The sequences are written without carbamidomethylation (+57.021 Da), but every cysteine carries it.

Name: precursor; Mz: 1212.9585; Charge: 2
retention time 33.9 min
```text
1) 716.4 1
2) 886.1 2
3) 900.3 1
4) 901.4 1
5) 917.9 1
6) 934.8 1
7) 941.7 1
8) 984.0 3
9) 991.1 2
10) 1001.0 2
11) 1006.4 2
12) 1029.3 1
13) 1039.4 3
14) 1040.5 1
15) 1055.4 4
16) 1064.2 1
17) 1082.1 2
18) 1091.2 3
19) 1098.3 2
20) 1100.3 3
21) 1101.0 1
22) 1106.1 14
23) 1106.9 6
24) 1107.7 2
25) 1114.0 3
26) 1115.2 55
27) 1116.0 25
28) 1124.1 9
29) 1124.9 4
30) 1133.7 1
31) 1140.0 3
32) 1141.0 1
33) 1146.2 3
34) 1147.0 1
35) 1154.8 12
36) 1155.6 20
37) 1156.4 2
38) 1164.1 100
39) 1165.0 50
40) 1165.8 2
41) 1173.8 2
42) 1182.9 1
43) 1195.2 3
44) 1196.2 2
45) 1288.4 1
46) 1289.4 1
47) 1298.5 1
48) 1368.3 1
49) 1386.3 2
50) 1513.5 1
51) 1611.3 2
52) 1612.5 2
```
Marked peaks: 1164.1 precursor-H3PO4++, 1154.8 y9, 1091.2 b20-H3PO4++, 1140.0 b20++, 1039.4 y8, 1386.3 b13, 1611.3 b15-H3PO4, 1612.5 b15-H3PO4 M+1, 1040.5 y8 M+1, 1029.3 b10-H3PO4, 900.3 b9-H3PO4, 1288.4 b13-H3PO4
First choice: AEEEGGS[+79.9663]EEEGSDRS[+79.9663]PQESKK (0.65); else AEEEGGSEEEGS[+79.9663]DRS[+79.9663]PQESKK (0.15)
Too few site-determining ions to place the modification firmly.
Protein: Neurofilament medium polypeptide (Nefm, P08553); Location: 709-729; Protein's organism: Mus musculus; Measured neutral mass: 2423.902 Da

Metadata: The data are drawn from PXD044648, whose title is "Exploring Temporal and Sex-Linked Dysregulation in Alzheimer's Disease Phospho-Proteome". Taxon: Mus musculus. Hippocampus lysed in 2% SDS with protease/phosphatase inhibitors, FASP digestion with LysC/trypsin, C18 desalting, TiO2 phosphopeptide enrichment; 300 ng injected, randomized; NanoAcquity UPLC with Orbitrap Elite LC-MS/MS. Sample details: material: hippocampus; time: 9 months of age; extract: TiO2-enriched phosphopeptides. Enzyme used for proteolysis: trypsin. The instrument in this experiment was LTQ Orbitrap Elite; ions were fragmented by CID. Expect fragment mass errors of up to 0.5 m/z.